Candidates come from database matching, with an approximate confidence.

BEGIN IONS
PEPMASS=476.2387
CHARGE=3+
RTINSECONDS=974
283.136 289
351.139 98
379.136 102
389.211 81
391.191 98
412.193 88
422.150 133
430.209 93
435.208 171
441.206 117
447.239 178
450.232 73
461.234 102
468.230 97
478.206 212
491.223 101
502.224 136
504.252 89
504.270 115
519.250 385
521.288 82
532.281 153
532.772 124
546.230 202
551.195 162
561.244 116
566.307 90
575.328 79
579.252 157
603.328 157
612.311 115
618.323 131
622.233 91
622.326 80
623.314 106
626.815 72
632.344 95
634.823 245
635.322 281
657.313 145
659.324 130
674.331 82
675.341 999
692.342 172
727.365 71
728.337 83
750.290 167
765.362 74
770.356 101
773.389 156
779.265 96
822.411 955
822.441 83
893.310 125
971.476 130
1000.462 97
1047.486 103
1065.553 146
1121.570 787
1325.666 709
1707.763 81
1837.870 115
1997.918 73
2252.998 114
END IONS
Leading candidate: TGFGGK(cam)FGVQSER, 60% or (cam)-TGFGGKFGVQSER, 30%
Precursor neutral mass: 1425.694 Da
Explained peaks, assuming the first: {"y6": 675.341, "y7": 822.411, "y10": 1121.570, "y12": 1325.666, "y4": 519.250, "y11(2+) M+1": 635.322, "y11(2+)": 634.823, "internal-FGGK(cam)": 447.239, "y4-NH3": 502.224, "y5": 618.323, "y9(2+)": 532.772, "y8(2+)": 504.270, "y3": 391.191}

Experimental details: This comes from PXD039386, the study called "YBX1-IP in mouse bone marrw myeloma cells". The sample was obtained from Mus musculus. Conditions of this sample: material: bone marrow myeloma cells; treatment: immunoprecipitation with anti-YBX1 antibody; extract: YBX1 immunoprecipitate, in-gel trypsin digest. Enzyme used for proteolysis: trypsin. Peptides were fragmented with CID and the spectra were recorded on Q Exactive HF.